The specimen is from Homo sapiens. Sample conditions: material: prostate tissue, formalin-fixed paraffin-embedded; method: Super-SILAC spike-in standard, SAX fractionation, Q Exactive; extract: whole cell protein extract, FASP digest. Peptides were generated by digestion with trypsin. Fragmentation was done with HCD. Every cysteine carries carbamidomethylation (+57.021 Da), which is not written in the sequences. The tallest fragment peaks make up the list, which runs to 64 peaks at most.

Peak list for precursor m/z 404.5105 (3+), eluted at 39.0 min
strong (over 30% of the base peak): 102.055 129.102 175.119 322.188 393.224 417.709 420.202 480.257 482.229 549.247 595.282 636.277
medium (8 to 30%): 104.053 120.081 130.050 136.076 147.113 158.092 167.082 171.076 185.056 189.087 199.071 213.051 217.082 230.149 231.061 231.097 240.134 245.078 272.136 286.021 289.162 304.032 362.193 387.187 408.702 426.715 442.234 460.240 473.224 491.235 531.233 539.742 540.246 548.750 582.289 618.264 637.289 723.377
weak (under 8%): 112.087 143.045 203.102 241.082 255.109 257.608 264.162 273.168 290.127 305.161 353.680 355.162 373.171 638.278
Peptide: DN(deam)EEKDSAFR (0.99)
PTMs: deamidation on N2 | Elemental formula: C49H74N14O22 | Share of listed intensity explained: 50% | Stretches of unproven order: none
Peak labels:
175.12 y1
322.19 y2
393.22 y3
480.26 y4
595.28 y5
723.38 y6
362.19 y6++
426.72 y7++
491.24 y8++
548.75 y9++
231.06 b2
158.09 y1-NH3
305.16 y2-NH3
353.68 y6-NH3++
417.71 y7-H2O++
482.23 y8-H2O++
539.74 y9-H2O++
213.05 b2-H2O
217.08 internal N(deam)E-CO
245.08 internal N(deam)E
355.16 internal EKD-H2O
373.17 internal EKD
387.19 internal EEK
102.06 immonium E
112.09 immonium R-NH3
120.08 immonium F
540.25 y9-H2O++ iso1